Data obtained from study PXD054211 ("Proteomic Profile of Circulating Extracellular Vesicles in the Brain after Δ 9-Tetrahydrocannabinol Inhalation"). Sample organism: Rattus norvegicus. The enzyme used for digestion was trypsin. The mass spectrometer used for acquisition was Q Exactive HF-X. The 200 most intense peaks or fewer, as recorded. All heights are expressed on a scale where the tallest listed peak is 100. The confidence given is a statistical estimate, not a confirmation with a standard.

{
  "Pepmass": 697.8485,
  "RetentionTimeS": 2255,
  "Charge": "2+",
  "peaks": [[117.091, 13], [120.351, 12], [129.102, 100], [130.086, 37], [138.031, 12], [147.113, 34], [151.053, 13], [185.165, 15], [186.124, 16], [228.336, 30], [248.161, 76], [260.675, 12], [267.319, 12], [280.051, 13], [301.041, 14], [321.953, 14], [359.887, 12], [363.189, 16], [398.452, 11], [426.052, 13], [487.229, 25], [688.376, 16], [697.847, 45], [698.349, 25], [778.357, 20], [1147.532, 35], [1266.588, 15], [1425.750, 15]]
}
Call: KGFGNIATNEDTK (confident, 99%)
Modifications: none | Explained intensity: 69% | Bonds covered: 7 of 12 | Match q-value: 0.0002 | Protein's organism: Rattus norvegicus | Measured neutral mass: 1393.682 Da | Order not shown by the fragments: F3-I6, T8-E10
Matched peaks:
y1-H2O 129.102
y1-NH3 130.086
y1 147.113
b2 186.124
y2 248.161
y3 363.189
b5-NH3 487.229
b7 688.376
prec++ 697.847
prec++ iso1 698.349
y7 778.357
b11 1147.532
y12 1266.588